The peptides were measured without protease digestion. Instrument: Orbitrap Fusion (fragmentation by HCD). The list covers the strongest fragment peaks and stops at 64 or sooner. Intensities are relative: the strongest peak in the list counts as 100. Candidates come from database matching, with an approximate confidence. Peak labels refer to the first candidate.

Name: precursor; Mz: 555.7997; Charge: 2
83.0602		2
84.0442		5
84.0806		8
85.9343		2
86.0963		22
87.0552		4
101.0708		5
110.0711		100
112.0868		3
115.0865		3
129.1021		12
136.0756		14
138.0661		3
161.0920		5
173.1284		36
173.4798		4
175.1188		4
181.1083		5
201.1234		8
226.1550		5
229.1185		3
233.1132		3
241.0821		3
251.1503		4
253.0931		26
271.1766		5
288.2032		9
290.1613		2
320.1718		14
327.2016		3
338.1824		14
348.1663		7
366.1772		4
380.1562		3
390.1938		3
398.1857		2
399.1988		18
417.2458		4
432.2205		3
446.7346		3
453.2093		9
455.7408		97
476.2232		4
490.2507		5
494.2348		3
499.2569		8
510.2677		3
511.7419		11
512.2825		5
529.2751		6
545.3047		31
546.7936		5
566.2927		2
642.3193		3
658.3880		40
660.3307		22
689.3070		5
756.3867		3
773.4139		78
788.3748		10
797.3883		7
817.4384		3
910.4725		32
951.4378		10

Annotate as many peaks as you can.
mz,ion
288.2032,y2
417.2458,y3
545.3047,y4
658.3880,y5
773.4139,y6
910.4725,y7
455.7408,y7++
512.2825,y8++
201.1234,b2
338.1824,b3
453.2093,b4
566.2927,b5
490.2507,b8++
271.1766,y2-NH3
756.3867,y6-NH3
446.7346,y7-H2O++
320.1718,b3-H2O
173.1284,a2
546.7936,precursor-H2O++
229.1185,DL internal
251.1503,LH internal
253.0931,HD internal
366.1772,LHD internal
494.2348,HDLQ internal
84.0442,imm(E-H2O)
86.0963,imm(L/I)
101.0708,imm(Q)
110.0711,imm(H)
112.0868,imm(R-NH3)

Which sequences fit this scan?
SLHDLQERL [fairly high]

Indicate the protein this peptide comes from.
Stromal interaction molecule 1 (STIM1, Q13586), residues 257 to 265.